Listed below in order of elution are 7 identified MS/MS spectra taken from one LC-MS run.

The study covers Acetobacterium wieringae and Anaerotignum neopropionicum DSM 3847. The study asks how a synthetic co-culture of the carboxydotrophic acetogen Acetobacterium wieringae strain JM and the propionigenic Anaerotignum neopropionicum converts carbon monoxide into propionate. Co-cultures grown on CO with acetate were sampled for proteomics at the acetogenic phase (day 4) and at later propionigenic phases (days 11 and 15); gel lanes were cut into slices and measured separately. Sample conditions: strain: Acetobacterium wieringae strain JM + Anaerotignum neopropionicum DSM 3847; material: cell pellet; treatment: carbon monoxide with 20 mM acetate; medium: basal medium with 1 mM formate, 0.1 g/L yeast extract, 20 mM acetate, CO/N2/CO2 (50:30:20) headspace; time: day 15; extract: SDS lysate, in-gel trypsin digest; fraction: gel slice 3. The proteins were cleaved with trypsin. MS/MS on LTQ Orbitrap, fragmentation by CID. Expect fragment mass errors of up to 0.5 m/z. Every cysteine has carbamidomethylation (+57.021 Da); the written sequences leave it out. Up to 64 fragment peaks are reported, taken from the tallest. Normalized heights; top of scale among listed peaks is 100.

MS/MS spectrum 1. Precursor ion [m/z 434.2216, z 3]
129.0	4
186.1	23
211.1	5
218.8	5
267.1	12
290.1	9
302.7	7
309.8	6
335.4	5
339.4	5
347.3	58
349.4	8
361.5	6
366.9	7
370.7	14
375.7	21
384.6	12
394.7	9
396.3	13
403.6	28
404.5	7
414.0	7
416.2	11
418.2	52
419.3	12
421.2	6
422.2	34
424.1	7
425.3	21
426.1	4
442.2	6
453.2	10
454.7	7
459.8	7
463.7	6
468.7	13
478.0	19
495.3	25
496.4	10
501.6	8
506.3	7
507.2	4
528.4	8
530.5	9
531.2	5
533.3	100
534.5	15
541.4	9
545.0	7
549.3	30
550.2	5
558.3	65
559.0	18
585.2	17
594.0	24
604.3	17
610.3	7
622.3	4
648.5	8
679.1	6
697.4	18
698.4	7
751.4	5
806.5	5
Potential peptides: {"GKPIVN[Deamidated]SADAGDR": "very strong, 98%"}
Mods: deamidation on N6
Chemical formula: C53H89N17O21
Calculated monoisotopic mass: 1299.6419 Da
Share of listed intensity explained: 57%
Order not fixed by the main ion series: P3-I4, N6-S7, D12-R13
Interpreted peaks:
129.0	4	?
186.1	23	b_2+
211.1	5	?
218.8	5	?
267.1	12	?
290.1	9	y_2+
302.7	7	y_6++
309.8	6	?
335.4	5	?
339.4	5	?
347.3	58	y_3+
349.4	8	b_7++
361.5	6	?
366.9	7	?
370.7	14	?
375.7	21	?
384.6	12	?
394.7	9	y_8-H2O++
396.3	13	b_4+
403.6	28	?
404.5	7	?
414.0	7	?
416.2	11	?
418.2	52	y_4+
419.3	12	y_4+ iso1
421.2	6	?
422.2	34	?
424.1	7	?
425.3	21	?
426.1	4	?
442.2	6	b_9++
453.2	10	y_9++
454.7	7	?
459.8	7	?
463.7	6	?
468.7	13	?
478.0	19	b_10++
495.3	25	b_5+
496.4	10	b_5+ iso1
501.6	8	?
506.3	7	b_11++
507.2	4	?
528.4	8	?
530.5	9	?
531.2	5	?
533.3	100	y_5+
534.5	15	y_5+ iso1
541.4	9	?
545.0	7	?
549.3	30	y_11-H2O++
550.2	5	?
558.3	65	y_11++
559.0	18	?
585.2	17	?
594.0	24	?
604.3	17	y_6+
610.3	7	?
622.3	4	y_12++
648.5	8	?
679.1	6	?
697.4	18	b_7+
698.4	7	b_7+ iso1
751.4	5	b_8-NH3+
806.5	5	y_8+

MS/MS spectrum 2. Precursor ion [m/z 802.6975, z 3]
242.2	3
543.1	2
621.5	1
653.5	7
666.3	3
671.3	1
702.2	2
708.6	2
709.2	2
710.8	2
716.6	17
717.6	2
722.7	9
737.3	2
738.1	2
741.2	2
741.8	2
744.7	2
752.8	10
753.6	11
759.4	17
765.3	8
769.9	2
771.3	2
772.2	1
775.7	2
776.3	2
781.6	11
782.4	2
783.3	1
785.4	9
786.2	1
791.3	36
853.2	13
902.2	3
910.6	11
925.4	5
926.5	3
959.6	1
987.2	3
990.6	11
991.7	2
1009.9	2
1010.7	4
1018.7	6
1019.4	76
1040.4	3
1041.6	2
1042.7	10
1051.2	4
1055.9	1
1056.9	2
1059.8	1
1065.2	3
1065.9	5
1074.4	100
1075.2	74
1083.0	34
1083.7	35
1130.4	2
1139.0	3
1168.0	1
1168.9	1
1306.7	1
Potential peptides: {"IQQGCDVTAQHQDSTATM[Oxidation]EAAK": "very strong, 99%"}
Mods: oxidation on M18
Chemical formula: C95H156N30O39S2
Calculated monoisotopic mass: 2405.0587 Da
Share of listed intensity explained: 36%
Taxon: Acetobacterium wieringae
Order not fixed by the main ion series: V7-T8, A9-Q10, H11-Q12, S14-A16, T17-K22
Interpreted peaks:
242.2	3	b_2+
543.1	2	?
621.5	1	?
653.5	7	y_12++
666.3	3	y_6+
671.3	1	?
702.2	2	?
708.6	2	?
709.2	2	?
710.8	2	?
716.6	17	?
717.6	2	?
722.7	9	y_20+++
737.3	2	?
738.1	2	?
741.2	2	?
741.8	2	?
744.7	2	?
752.8	10	y_14++
753.6	11	?
759.4	17	y_21-H2O+++ or y_21-NH3+++
765.3	8	y_21+++
769.9	2	?
771.3	2	?
772.2	1	?
775.7	2	?
776.3	2	?
781.6	11	?
782.4	2	?
783.3	1	?
785.4	9	?
786.2	1	?
791.3	36	?
853.2	13	y_16++
902.2	3	?
910.6	11	y_17++
925.4	5	y_9+
926.5	3	y_9+ iso1
959.6	1	?
987.2	3	?
990.6	11	y_18++
991.7	2	?
1009.9	2	y_19-H2O++
1010.7	4	?
1018.7	6	?
1019.4	76	y_19++
1040.4	3	y_10+
1041.6	2	?
1042.7	10	?
1051.2	4	?
1055.9	1	?
1056.9	2	?
1059.8	1	?
1065.2	3	?
1065.9	5	?
1074.4	100	?
1075.2	74	?
1083.0	34	y_20++
1083.7	35	?
1130.4	2	?
1139.0	3	?
1168.0	1	?
1168.9	1	?
1306.7	1	?

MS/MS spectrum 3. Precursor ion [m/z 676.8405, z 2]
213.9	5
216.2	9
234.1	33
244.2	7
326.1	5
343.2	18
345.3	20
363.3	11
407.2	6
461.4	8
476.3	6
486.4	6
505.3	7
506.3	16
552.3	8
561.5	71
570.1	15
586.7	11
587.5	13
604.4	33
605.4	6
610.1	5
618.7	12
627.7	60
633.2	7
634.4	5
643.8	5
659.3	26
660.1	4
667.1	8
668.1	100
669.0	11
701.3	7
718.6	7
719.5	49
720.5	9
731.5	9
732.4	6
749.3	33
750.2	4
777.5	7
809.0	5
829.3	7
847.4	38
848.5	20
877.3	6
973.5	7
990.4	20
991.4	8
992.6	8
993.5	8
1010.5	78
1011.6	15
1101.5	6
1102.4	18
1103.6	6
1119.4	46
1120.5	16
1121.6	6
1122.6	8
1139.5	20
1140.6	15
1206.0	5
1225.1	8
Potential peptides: {"VNEYKN[Deamidated]QIESK": "very strong, 99%"}
Mods: deamidation on N6
Chemical formula: C58H93N15O22
Calculated monoisotopic mass: 1351.6620 Da
Share of listed intensity explained: 73%
Taxon: Acetobacterium wieringae
Order not fixed by the main ion series: S10-K11
Interpreted peaks:
213.9	5	b_2+
216.2	9	y_2-H2O+
234.1	33	y_2+
244.2	7	?
326.1	5	b_3-NH3+
343.2	18	b_3+
345.3	20	?
363.3	11	y_3+
407.2	6	?
461.4	8	?
476.3	6	y_4+
486.4	6	?
505.3	7	?
506.3	16	b_4+
552.3	8	?
561.5	71	?
570.1	15	y_9++
586.7	11	?
587.5	13	?
604.4	33	y_5+
605.4	6	y_5+ iso1
610.1	5	?
618.7	12	?
627.7	60	y_10++
633.2	7	?
634.4	5	b_5+
643.8	5	?
659.3	26	?
660.1	4	?
667.1	8	?
668.1	100	precursor-H2O++
669.0	11	?
701.3	7	y_6-H2O+
718.6	7	?
719.5	49	y_6+
720.5	9	y_6+ iso1
731.5	9	b_6-H2O+
732.4	6	?
749.3	33	b_6+
750.2	4	b_6+ iso1
777.5	7	?
809.0	5	?
829.3	7	y_7-H2O+
847.4	38	y_7+
848.5	20	y_7+ iso1
877.3	6	b_7+
973.5	7	b_8-NH3+
990.4	20	b_8+
991.4	8	b_8+ iso1
992.6	8	y_8-H2O+
993.5	8	?
1010.5	78	y_8+
1011.6	15	y_8+ iso1
1101.5	6	b_9-H2O+
1102.4	18	b_9-NH3+
1103.6	6	b_9-NH3+ iso1
1119.4	46	b_9+
1120.5	16	b_9+ iso1
1121.6	6	?
1122.6	8	y_9-NH3+
1139.5	20	y_9+
1140.6	15	y_9+ iso1
1206.0	5	?
1225.1	8	?

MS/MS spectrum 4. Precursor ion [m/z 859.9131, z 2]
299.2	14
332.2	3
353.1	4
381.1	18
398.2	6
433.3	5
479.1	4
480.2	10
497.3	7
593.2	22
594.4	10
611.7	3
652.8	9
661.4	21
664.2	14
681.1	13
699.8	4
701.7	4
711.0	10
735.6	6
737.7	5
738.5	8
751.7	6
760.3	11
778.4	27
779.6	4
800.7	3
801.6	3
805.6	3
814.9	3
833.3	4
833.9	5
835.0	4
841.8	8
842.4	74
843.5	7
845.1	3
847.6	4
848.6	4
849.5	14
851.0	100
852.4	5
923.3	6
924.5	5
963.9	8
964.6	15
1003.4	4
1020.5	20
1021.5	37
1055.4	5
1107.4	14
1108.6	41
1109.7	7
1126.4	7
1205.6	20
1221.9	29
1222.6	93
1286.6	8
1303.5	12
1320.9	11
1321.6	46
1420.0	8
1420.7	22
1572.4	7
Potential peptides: {"QAVVVNSGN[Deamidated]ANACTGQK": "strong, 85%", "QAVVVN[Deamidated]SGNANACTGQK": "very weak, 10%"}
Mods: deamidation on N9
Chemical formula: C68H115N23O27S
Calculated monoisotopic mass: 1717.8053 Da
Share of listed intensity explained: 75%
Taxon: Acetobacterium wieringae
Order not fixed by the main ion series: Q1-V3, G15-K17
Interpreted peaks, assuming the first:
299.2	14	b_3+
332.2	3	y_3+
353.1	4	?
381.1	18	b_4-NH3+
398.2	6	b_4+
433.3	5	y_4+
479.1	4	b_5-H2O+
480.2	10	b_5-NH3+
497.3	7	b_5+
593.2	22	y_5+
594.4	10	?
611.7	3	?
652.8	9	?
661.4	21	y_13++
664.2	14	y_6+
681.1	13	?
699.8	4	?
701.7	4	?
711.0	10	y_14++
735.6	6	?
737.7	5	?
738.5	8	b_8-NH3+
751.7	6	?
760.3	11	y_7-H2O+ or y_15++
778.4	27	y_7+
779.6	4	?
800.7	3	?
801.6	3	?
805.6	3	?
814.9	3	?
833.3	4	?
833.9	5	?
835.0	4	?
841.8	8	?
842.4	74	a_9+
843.5	7	?
845.1	3	?
847.6	4	?
848.6	4	?
849.5	14	y_8+
851.0	100	precursor-H2O++
852.4	5	b_9-H2O+
923.3	6	?
924.5	5	b_10-NH3+
963.9	8	?
964.6	15	y_9+
1003.4	4	y_10-H2O+
1020.5	20	?
1021.5	37	y_10+
1055.4	5	b_11+
1107.4	14	?
1108.6	41	y_11+
1109.7	7	y_11+ iso1
1126.4	7	?
1205.6	20	y_12-NH3+
1221.9	29	?
1222.6	93	y_12+
1286.6	8	b_13+
1303.5	12	y_13-H2O+
1320.9	11	?
1321.6	46	y_13+
1420.0	8	?
1420.7	22	y_14+
1572.4	7	?

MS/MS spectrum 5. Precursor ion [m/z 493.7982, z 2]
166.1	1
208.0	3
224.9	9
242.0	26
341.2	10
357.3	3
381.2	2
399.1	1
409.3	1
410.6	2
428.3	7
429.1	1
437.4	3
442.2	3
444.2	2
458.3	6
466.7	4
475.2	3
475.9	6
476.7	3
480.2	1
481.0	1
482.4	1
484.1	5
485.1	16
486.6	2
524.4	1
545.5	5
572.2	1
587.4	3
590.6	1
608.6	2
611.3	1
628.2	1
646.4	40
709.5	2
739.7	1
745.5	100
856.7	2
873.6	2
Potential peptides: {"IQVTSTPLK": "very strong, 99%"}
Mods: none
Chemical formula: C44H79N11O14
Calculated monoisotopic mass: 985.5808 Da
Share of listed intensity explained: 80%
Order not fixed by the main ion series: P7-K9
Interpreted peaks:
166.1	1	?
208.0	3	?
224.9	9	b_2-NH3+
242.0	26	b_2+
341.2	10	b_3+
357.3	3	y_3+
381.2	2	?
399.1	1	?
409.3	1	?
410.6	2	?
428.3	7	y_8-H2O++
429.1	1	?
437.4	3	y_8++
442.2	3	b_4+
444.2	2	?
458.3	6	y_4+
466.7	4	?
475.2	3	?
475.9	6	?
476.7	3	?
480.2	1	?
481.0	1	?
482.4	1	?
484.1	5	?
485.1	16	precursor-H2O++
486.6	2	?
524.4	1	?
545.5	5	y_5+
572.2	1	?
587.4	3	?
590.6	1	?
608.6	2	?
611.3	1	?
628.2	1	?
646.4	40	y_6+
709.5	2	?
739.7	1	?
745.5	100	y_7+
856.7	2	?
873.6	2	?

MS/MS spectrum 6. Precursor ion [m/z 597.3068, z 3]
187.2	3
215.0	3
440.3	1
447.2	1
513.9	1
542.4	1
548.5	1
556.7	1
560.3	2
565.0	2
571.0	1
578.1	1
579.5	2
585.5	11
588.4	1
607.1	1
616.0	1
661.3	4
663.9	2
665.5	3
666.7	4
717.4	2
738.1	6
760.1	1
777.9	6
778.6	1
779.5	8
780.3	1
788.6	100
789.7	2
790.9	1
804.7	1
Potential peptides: {"TITFDKPYYTLNDAK": "very strong, 99%"}
Mods: none
Chemical formula: C83H124N18O26
Calculated monoisotopic mass: 1788.8934 Da
Share of listed intensity explained: 73%
Taxon: Acetobacterium wieringae
Order not fixed by the main ion series: T1-I2, F4-Y9, T10-K15
Interpreted peaks:
187.2	3	a_2+
215.0	3	b_2+
440.3	1	?
447.2	1	?
513.9	1	?
542.4	1	?
548.5	1	?
556.7	1	?
560.3	2	?
565.0	2	?
571.0	1	?
578.1	1	?
579.5	2	?
585.5	11	?
588.4	1	?
607.1	1	?
616.0	1	?
661.3	4	y_6+
663.9	2	?
665.5	3	?
666.7	4	?
717.4	2	?
738.1	6	y_12++
760.1	1	?
777.9	6	b_13-H2O++
778.6	1	?
779.5	8	y_13-H2O++
780.3	1	?
788.6	100	y_13++
789.7	2	?
790.9	1	?
804.7	1	?

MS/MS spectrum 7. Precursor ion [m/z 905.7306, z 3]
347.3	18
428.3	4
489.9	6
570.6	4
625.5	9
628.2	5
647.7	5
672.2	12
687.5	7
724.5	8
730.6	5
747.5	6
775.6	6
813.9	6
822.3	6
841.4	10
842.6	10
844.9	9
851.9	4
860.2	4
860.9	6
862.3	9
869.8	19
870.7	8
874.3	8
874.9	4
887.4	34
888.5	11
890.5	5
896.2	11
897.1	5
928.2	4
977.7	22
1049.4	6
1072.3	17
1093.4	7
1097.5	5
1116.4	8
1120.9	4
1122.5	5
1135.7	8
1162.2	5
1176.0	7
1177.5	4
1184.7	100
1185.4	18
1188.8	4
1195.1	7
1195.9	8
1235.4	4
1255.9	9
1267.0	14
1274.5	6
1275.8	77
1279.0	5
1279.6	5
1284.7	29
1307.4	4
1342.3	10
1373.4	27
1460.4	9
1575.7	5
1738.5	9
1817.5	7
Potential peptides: {"AAALDADTDDISDVSDYDDEDGVTVK": "strong, 90%"}
Mods: none
Chemical formula: C111H171N27O52
Calculated monoisotopic mass: 2714.1566 Da
Share of listed intensity explained: 55%
Taxon: Anaerotignum neopropionicum
Order not fixed by the main ion series: A1-L4, D5-D7, T8-I11, S12-D13, D19-E20, D21-V23
Interpreted peaks:
347.3	18	y_3+
428.3	4	?
489.9	6	?
570.6	4	y_10++
625.5	9	?
628.2	5	b_7+
647.7	5	?
672.2	12	y_12++
687.5	7	?
724.5	8	?
730.6	5	?
747.5	6	?
775.6	6	?
813.9	6	?
822.3	6	y_15++
841.4	10	?
842.6	10	?
844.9	9	?
851.9	4	?
860.2	4	?
860.9	6	b_17-H2O++
862.3	9	y_8+
869.8	19	b_17++ or y_16-H2O++
870.7	8	?
874.3	8	?
874.9	4	?
887.4	34	?
888.5	11	?
890.5	5	?
896.2	11	?
897.1	5	?
928.2	4	?
977.7	22	?
1049.4	6	b_20++
1072.3	17	b_11+
1093.4	7	?
1097.5	5	?
1116.4	8	?
1120.9	4	?
1122.5	5	y_10-H2O+
1135.7	8	?
1162.2	5	?
1176.0	7	b_23-H2O++
1177.5	4	?
1184.7	100	b_23++
1185.4	18	?
1188.8	4	?
1195.1	7	y_22++
1195.9	8	?
1235.4	4	b_24++
1255.9	9	?
1267.0	14	?
1274.5	6	b_13+
1275.8	77	b_25-H2O++
1279.0	5	?
1279.6	5	?
1284.7	29	b_25++
1307.4	4	?
1342.3	10	y_12+
1373.4	27	b_14+
1460.4	9	b_15+
1575.7	5	b_16+
1738.5	9	b_17+
1817.5	7	?